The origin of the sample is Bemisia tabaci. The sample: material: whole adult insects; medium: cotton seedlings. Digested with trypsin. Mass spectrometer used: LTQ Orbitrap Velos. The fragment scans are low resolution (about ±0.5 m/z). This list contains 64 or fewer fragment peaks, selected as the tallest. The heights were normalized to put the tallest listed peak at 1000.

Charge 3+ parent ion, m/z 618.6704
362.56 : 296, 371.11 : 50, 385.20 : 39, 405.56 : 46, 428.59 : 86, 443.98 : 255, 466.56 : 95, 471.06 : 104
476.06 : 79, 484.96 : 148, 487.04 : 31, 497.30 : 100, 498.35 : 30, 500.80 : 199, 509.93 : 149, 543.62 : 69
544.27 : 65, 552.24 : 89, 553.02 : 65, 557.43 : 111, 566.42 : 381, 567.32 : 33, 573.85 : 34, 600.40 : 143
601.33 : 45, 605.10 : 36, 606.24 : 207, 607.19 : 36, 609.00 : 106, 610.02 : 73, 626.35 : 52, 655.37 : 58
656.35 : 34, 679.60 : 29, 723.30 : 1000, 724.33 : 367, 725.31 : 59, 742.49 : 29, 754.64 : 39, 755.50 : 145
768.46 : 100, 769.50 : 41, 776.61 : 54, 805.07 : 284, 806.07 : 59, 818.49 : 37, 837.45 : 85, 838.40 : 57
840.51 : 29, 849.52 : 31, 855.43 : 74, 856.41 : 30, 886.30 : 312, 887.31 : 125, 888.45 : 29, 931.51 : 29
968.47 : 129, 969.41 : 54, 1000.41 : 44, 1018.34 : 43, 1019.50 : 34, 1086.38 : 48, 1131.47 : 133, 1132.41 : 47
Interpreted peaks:
723.30	y6
566.42	b10++
724.33	y6 isotope
886.30	y7
606.24	b11-NH3++ or b11-H2O++
484.96	b9++
600.40	y10++
1131.47	b10
968.47	b9
887.31	y7 isotope
557.43	b10-H2O++
471.06	b4
768.46	b7
497.30	y4
428.59	b8++
837.45	b8-H2O
855.43	b8
543.62	y9++
655.37	b6
969.41	b9 isotope
626.35	y5
1086.38	y9
1132.41	b10 isotope
769.50	b7 isotope
856.41	b8 isotope
498.35	y4 isotope
840.51	b15++
Top hit: KRADAIISIYPEGHQR
Certainty: secure, 99%
Intensity explained: 59%
Protein: Thioredoxin-like protein (tlp, A0A2H4GDD2)
Measured neutral mass: 1852.989 Da
Order not shown by the fragments: K1-D4, A5-I6, G13-Q15